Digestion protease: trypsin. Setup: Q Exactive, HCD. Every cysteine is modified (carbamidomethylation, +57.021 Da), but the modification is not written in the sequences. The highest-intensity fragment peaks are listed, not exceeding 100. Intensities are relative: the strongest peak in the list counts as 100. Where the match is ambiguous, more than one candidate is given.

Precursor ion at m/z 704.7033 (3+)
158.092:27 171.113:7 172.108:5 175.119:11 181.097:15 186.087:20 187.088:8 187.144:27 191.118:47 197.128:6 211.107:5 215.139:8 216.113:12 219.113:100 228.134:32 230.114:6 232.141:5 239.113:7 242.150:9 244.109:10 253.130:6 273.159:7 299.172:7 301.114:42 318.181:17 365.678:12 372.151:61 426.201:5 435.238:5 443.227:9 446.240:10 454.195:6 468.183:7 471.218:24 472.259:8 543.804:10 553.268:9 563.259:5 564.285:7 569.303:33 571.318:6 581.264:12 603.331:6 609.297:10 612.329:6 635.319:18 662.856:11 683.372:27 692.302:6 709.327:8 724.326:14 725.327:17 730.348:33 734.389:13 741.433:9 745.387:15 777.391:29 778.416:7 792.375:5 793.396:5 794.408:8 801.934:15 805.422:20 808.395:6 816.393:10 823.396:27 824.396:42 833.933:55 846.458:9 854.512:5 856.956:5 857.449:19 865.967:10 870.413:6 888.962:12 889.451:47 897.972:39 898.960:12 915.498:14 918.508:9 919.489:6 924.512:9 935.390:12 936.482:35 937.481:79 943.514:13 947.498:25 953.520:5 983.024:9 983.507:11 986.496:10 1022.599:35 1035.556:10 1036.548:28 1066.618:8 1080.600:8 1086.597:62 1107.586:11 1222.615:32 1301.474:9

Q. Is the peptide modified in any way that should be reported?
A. The answer is yes: oxidation on M18.

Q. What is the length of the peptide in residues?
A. Length: 19 residues.

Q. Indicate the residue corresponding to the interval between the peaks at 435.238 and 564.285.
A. They sit 129.047 apart, and that matches glutamate (E) (residue mass 129.043).

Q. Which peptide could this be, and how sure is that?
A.
* FAVQLNDTHPAIAVAELM[Oxidation]R [0.99]

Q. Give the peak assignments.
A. 158.092 y1-NH3, 175.119 y1, 191.118 a2, 219.113 b2, 242.150 int(AVA), 299.172 int(AVQ), 318.181 b3, 435.238 y3, 446.240 b4, 468.183 int(NDTH), 471.218 int(QLND), 543.804 y10++, 564.285 y4, 571.318 y5-CH4SO, 603.331 y11-H2O++, 612.329 y11++, 635.319 y5, 662.856 y12++, 683.372 prec-CH4SO+++, 734.389 y6, 745.387 y14-CH4SO++, 777.391 y14++, 801.934 y15-CH4SO++, 805.422 y7, 833.933 y15++, 854.512 y8-CH4SO, 888.962 y16-H2O++, 915.498 y17-CH4SO++, 918.508 y8, 947.498 y17++, 983.024 y18++, 1022.599 y10-CH4SO, 1086.597 y10

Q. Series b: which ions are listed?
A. b2, b3 and b4.

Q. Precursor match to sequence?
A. The theoretical m/z is 704.7017, which gives an error of +2.2 ppm.

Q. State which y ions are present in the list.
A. y1, y3, y4, y5, y6, y7, y8, y10, y11, y12, y14, y15, y17 and y18.